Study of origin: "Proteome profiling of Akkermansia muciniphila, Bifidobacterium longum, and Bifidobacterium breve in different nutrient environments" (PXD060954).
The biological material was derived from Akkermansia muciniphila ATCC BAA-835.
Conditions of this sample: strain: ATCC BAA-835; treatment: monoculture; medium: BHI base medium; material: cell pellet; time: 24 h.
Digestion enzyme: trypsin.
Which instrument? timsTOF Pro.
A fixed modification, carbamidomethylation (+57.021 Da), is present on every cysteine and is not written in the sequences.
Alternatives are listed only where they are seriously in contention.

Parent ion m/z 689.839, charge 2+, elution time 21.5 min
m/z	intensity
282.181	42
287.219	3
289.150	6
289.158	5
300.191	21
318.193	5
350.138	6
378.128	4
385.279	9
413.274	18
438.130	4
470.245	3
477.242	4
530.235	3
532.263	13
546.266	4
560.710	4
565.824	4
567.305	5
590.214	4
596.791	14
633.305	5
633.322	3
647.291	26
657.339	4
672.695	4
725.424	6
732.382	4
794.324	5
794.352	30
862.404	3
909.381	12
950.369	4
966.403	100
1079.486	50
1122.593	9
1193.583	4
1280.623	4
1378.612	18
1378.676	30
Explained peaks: [(289.16, "y2"), (532.26, "y4"), (647.29, "y5"), (794.35, "y6"), (909.38, "y7"), (966.40, "y8"), (1079.49, "y9"), (596.79, "y10^2"), (300.19, "b3"), (413.27, "b4"), (732.38, "b7"), (282.18, "b3-18"), (567.31, "b6-18"), (385.28, "a4"), (1378.68, "precursor"), (378.13, "internal DFN[Deamidated]")]
Leading candidate: VSLIGDFN[Deamidated]GWNR (99%)
Modifications: deamidation on N8
Molecular formula: C62H91N17O19
Bonds covered: 8 of 11
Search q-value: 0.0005
Source protein: 1,4-alpha-glucan branching enzyme (Amuc_1751, B2UML3)
Protein's organism: Akkermansia muciniphila
Residues whose order the peaks leave open: V1-S2, G9-W10, N11-R12